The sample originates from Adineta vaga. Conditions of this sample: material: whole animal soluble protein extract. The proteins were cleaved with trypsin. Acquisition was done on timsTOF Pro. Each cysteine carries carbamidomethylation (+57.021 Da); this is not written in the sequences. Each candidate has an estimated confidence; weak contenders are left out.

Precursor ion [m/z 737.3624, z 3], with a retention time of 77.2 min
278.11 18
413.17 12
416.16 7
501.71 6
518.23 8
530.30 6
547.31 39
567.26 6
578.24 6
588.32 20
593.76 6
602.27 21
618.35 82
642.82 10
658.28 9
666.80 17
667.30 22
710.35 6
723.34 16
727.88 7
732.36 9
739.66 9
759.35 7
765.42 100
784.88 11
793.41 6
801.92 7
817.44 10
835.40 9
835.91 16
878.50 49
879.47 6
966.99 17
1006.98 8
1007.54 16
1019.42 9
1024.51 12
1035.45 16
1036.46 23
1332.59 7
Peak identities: 547.31 y5 | 618.35 y6 | 765.42 y7 | 878.50 y8 | 1007.54 y9 | 588.32 y11++ | 966.99 y17++ | 278.11 b2 | 578.24 b4 | 1035.45 b8 | 518.23 b8++ | 602.27 b10++ | 1332.59 b11 | 666.80 b11++ | 723.34 b12++ | 593.76 b10-NH3++ | 658.28 b11-NH3++ | 416.16 internal NWD | 667.30 b11++ isotope
Matches:
* YNNWDKVDPAELFAGETLK, probability 90%
Modified residues: none
Formula: C101H148N24O32
Monoisotopic mass: 2209.0691 Da
Precursor mass error: -1.7 ppm
Share of listed intensity explained: 71%
Backbone bonds with an ion: 8 of 18
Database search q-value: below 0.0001
Precursor neutral mass: 2209.065 Da
Residues the ladder does not order: Y1-N2, N3-W4, D5-D8, P9-A10, G15-K19